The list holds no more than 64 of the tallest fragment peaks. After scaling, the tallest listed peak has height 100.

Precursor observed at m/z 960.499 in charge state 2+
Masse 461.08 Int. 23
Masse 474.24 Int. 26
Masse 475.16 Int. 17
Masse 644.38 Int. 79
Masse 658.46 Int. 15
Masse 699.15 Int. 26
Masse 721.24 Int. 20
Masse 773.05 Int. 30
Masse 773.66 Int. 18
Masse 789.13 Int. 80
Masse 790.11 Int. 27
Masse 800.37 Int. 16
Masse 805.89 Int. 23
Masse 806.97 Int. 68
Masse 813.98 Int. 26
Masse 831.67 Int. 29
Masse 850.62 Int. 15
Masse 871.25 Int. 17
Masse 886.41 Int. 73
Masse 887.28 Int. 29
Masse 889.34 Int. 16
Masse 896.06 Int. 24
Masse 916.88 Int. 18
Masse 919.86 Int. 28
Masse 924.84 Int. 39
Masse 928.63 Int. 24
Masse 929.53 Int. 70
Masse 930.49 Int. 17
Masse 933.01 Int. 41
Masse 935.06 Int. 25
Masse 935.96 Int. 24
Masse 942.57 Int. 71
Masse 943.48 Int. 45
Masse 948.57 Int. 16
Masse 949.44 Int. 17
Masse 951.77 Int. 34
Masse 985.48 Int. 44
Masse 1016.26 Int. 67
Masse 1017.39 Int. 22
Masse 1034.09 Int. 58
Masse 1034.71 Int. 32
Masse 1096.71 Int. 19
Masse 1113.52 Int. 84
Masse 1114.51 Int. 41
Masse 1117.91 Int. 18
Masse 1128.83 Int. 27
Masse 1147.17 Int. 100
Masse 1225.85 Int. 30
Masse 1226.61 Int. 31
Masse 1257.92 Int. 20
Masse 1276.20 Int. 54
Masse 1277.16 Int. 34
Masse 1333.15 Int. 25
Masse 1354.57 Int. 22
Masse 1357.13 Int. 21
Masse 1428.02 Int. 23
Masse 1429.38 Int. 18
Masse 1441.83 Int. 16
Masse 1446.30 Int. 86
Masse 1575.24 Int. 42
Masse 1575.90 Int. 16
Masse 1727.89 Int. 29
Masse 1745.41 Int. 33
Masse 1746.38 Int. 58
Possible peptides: {"EYDASQIQVLEGLEAVR": 0.99}
Modified residues: none | Elemental formula: C83H134N22O30 | Calculated mass: 1918.9636 Da | Bond coverage: 11 of 16 | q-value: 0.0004 | From protein: DNA gyrase subunit B (gyrB, A0A2T5IIJ3) | Position in protein: 14-30 | Species: Trichococcus patagoniensis | Order not shown by the fragments: Y2-A4, G12-L13, E14-V16
Peak assignments:
Masse 461.08 Int. 23 b4-H2O
Masse 474.24 Int. 26 y4
Masse 475.16 Int. 17 ?
Masse 644.38 Int. 79 y6
Masse 658.46 Int. 15 ?
Masse 699.15 Int. 26 ?
Masse 721.24 Int. 20 y13 2+
Masse 773.05 Int. 30 y7
Masse 773.66 Int. 18 ?
Masse 789.13 Int. 80 b7-H2O
Masse 790.11 Int. 27 ?
Masse 800.37 Int. 16 ?
Masse 805.89 Int. 23 ?
Masse 806.97 Int. 68 b7
Masse 813.98 Int. 26 ?
Masse 831.67 Int. 29 ?
Masse 850.62 Int. 15 ?
Masse 871.25 Int. 17 ?
Masse 886.41 Int. 73 y8
Masse 887.28 Int. 29 y8 M+1
Masse 889.34 Int. 16 ?
Masse 896.06 Int. 24 y16 2+
Masse 916.88 Int. 18 ?
Masse 919.86 Int. 28 ?
Masse 924.84 Int. 39 ?
Masse 928.63 Int. 24 ?
Masse 929.53 Int. 70 ?
Masse 930.49 Int. 17 ?
Masse 933.01 Int. 41 ?
Masse 935.06 Int. 25 b8
Masse 935.96 Int. 24 ?
Masse 942.57 Int. 71 ?
Masse 943.48 Int. 45 ?
Masse 948.57 Int. 16 ?
Masse 949.44 Int. 17 ?
Masse 951.77 Int. 34 ?
Masse 985.48 Int. 44 y9
Masse 1016.26 Int. 67 b9-H2O
Masse 1017.39 Int. 22 b9-H2O M+1
Masse 1034.09 Int. 58 b9
Masse 1034.71 Int. 32 ?
Masse 1096.71 Int. 19 ?
Masse 1113.52 Int. 84 y10
Masse 1114.51 Int. 41 y10 M+1
Masse 1117.91 Int. 18 ?
Masse 1128.83 Int. 27 ?
Masse 1147.17 Int. 100 b10
Masse 1225.85 Int. 30 ?
Masse 1226.61 Int. 31 y11
Masse 1257.92 Int. 20 ?
Masse 1276.20 Int. 54 b11
Masse 1277.16 Int. 34 b11 M+1
Masse 1333.15 Int. 25 ?
Masse 1354.57 Int. 22 y12
Masse 1357.13 Int. 21 ?
Masse 1428.02 Int. 23 ?
Masse 1429.38 Int. 18 b13-NH3
Masse 1441.83 Int. 16 ?
Masse 1446.30 Int. 86 b13
Masse 1575.24 Int. 42 ?
Masse 1575.90 Int. 16 ?
Masse 1727.89 Int. 29 ?
Masse 1745.41 Int. 33 b16
Masse 1746.38 Int. 58 ?

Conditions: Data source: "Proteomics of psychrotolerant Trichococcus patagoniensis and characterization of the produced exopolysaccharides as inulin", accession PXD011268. This one is from Trichococcus patagoniensis. Sample details: strain: DSM 18806T; material: cells; treatment: growth at 0 °C; extract: French press lysate, in-gel tryptic digest; fraction: gel slice b. The digesting enzyme was trypsin. Peptides were fragmented with CID and the spectra were recorded on LTQ Orbitrap. Fragment tolerance: 0.5 m/z.